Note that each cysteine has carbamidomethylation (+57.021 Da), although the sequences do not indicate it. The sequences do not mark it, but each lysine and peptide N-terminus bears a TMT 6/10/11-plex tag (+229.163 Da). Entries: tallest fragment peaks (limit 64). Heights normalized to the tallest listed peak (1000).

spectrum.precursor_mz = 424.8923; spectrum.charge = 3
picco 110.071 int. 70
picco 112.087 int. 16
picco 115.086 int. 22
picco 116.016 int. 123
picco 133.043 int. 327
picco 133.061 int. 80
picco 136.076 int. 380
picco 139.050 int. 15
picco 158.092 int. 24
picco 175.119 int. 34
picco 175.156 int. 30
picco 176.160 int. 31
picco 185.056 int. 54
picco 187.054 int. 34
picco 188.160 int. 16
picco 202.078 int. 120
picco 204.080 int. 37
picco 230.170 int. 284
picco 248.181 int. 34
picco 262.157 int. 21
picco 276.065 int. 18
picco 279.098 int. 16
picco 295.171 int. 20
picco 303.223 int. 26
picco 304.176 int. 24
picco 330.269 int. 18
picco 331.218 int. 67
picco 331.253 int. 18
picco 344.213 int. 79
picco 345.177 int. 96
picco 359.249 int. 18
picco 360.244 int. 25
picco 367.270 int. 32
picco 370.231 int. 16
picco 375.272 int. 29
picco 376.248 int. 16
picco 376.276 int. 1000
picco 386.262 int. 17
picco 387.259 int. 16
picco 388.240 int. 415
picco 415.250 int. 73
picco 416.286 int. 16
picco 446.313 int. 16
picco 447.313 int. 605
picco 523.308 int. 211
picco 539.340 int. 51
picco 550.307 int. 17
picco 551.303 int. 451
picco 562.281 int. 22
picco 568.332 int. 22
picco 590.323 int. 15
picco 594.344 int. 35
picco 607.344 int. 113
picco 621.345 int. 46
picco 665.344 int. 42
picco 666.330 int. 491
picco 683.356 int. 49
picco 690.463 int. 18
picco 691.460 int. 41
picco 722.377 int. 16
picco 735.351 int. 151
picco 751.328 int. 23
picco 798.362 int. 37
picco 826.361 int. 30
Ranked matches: {"TGYDCAK": "98%"}
Mods: only the fixed ones | Mass error: -2.7 ppm | Bond coverage: 6 of 6 | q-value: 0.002 | Neutral mass: 1271.655 Da | Order not fixed by the main ion series: none
What each peak is: y1 = 376.276 | y2 = 447.313 | y3 = 607.344 | y3^2 = 304.176 | y4 = 722.377 | b1 = 331.218 | b2 = 388.240 | b3 = 551.303 | b4 = 666.330 | b5 = 826.361 | y1-NH3 = 359.249 | y3-NH3 = 590.323 | b2-H2O = 370.231 | a1 = 303.223 | a2 = 360.244 | a3 = 523.308 | a5 = 798.362 | internal DC = 276.065 | internal YD = 279.098 | C(cam) immonium = 133.043 | Y immonium = 136.076 | tag ion = 230.170

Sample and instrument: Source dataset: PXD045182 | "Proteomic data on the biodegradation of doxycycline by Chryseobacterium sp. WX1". Sample species: Chryseobacterium sp. P567. The proteins were cleaved with trypsin. The instrument was Orbitrap Exploris 480, and the fragmentation method was HCD.